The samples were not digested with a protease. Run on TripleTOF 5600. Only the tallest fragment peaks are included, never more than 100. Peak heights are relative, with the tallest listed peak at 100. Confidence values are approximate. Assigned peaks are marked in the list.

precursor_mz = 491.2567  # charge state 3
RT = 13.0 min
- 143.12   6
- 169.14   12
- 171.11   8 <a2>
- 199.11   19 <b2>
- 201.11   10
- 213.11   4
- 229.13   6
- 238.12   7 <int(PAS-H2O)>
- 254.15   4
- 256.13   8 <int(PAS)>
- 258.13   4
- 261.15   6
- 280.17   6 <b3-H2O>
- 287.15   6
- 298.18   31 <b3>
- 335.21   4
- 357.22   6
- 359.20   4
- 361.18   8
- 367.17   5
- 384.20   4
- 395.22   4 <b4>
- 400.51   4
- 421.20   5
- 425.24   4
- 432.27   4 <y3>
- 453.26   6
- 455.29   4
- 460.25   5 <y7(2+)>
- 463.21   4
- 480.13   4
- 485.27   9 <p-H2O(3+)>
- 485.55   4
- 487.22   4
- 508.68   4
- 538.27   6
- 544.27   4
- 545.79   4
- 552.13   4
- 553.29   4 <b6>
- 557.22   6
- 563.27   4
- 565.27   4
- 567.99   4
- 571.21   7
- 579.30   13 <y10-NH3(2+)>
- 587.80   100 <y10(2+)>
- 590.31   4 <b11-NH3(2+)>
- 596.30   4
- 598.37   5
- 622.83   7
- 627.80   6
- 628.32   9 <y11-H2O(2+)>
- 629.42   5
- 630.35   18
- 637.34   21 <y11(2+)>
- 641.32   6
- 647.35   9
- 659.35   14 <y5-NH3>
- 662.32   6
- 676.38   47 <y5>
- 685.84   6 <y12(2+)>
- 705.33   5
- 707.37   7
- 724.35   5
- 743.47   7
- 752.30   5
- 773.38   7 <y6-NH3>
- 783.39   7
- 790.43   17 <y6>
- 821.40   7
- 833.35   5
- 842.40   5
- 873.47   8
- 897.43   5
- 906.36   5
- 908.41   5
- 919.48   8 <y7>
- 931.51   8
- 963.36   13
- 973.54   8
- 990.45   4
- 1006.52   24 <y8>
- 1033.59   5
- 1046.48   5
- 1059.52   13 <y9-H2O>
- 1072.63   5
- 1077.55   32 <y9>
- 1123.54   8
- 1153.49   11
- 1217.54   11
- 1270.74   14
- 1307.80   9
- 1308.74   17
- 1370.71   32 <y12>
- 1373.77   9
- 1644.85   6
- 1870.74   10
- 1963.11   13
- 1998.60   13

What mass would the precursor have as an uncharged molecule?
1470.748 Da. Working: subtract the proton mass 1.00728 from the m/z, then multiply by 3.

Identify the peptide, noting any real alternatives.
TPVPASENPFREK (prob. 99%)

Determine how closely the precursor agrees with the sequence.
The calculated m/z is 491.2562, so the error is +1.1 ppm.

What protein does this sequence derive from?
Guanine nucleotide-binding protein G(I)/G(S)/G(O) subunit gamma-2 (GNG2, P59768), residues 52 to 64.

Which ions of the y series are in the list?
y3, y5, y6, y7, y8, y9, y10, y11 and y12.

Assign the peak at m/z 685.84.
m/z 685.84 is due to y12(2+), that is, the last 12 residues (PVPASENPFREK), charge 2+.